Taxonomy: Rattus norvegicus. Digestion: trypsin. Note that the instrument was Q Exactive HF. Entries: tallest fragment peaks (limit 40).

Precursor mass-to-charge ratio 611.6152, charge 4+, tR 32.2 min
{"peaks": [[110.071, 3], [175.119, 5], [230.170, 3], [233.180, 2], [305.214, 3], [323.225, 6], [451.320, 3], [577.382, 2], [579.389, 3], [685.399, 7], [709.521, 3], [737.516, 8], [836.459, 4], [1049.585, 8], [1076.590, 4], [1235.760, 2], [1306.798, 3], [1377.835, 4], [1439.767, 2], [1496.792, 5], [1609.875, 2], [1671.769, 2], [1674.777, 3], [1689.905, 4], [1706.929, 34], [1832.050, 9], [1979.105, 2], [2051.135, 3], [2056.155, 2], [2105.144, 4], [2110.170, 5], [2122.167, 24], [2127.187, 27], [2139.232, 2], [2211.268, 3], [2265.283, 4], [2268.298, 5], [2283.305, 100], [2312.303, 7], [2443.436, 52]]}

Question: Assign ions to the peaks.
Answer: 2443.436 is p; 1706.929 is y17; 1049.585 is y9-NH3; 737.516 is b1; 685.399 is y6; 1496.792 is y15; 175.119 is y1; 1377.835 is b9; 1689.905 is y17-NH3; 1306.798 is b8; 709.521 is a1; 305.214 is intact tag; 1235.760 is b7; 1609.875 is y16; 1439.767 is y14

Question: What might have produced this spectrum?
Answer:
#1 [TMTpro]-K[TMTpro]PLGSGSAAPQRPIATQR: 99%

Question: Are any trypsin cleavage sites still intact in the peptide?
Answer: It has none.

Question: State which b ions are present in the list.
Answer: b1, b7, b8 and b9.